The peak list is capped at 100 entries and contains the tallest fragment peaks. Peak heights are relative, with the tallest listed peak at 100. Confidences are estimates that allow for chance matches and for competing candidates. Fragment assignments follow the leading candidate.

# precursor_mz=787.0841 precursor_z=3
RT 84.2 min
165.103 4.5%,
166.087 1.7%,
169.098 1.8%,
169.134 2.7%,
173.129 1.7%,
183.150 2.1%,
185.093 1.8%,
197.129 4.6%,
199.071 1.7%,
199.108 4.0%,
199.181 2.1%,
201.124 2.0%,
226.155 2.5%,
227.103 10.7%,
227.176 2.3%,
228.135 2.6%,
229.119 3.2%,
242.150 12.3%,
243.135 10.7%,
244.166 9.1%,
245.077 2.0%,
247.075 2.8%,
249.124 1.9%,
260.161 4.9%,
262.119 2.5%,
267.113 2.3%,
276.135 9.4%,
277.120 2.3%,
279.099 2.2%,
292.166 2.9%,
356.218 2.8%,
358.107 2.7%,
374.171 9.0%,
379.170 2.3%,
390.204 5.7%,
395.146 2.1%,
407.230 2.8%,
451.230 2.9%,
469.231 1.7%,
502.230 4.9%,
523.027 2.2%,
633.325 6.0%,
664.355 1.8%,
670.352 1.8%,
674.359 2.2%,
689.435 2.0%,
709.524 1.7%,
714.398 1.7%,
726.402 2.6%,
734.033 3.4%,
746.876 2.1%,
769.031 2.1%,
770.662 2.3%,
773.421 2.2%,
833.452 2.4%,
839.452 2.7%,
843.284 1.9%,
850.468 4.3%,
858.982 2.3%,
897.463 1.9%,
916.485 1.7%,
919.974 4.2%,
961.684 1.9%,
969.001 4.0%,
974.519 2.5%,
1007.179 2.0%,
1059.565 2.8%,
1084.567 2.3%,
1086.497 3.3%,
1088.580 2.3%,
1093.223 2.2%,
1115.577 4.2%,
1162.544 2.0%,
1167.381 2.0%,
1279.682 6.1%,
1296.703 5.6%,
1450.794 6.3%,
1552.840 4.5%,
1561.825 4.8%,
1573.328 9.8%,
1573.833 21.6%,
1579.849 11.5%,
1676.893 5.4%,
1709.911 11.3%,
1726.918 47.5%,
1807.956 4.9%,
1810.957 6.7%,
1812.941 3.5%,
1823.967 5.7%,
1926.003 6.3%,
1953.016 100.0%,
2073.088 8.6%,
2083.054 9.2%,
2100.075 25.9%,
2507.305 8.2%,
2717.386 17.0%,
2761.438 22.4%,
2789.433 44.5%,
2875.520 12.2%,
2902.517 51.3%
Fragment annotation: y2 +QL at 260.161, y3 +F at 407.230, y5 +PE at 633.325, b6 at 689.435, b13 at 1450.794, b14 +E at 1579.849, b15 +F at 1726.918, b16 +P at 1823.967, b17 +E at 1953.016, b18 +F at 2100.075, y2-18 at 242.150, y2-17 at 243.135, y3-17 at 390.204, b14-18 at 1561.825, b18-17 at 2083.054, a3 at 292.166, internal EFP at 374.171, internal PEFQ at 502.230
Proposed peptide: GVYKKLTGKDVNFEFPEFQL [high]
PTMs: none | Molecular formula: C112H167N25O31 | Share of listed intensity explained: 39% | Source protein: Small ribosomal subunit protein eS7 (RPS7, P62081) | Residues: 175-194 | Taxon: Homo sapiens | Measured neutral mass: 2358.230 Da

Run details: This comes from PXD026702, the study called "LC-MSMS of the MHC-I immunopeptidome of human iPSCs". This one is from Homo sapiens. Sample details: strain: Fibro-iPSC; material: cells; treatment: untreated; extract: MHC class I immunoprecipitation (W6/32). The peptides went into the measurement without being digested by a protease. Instrument | Q Exactive HF.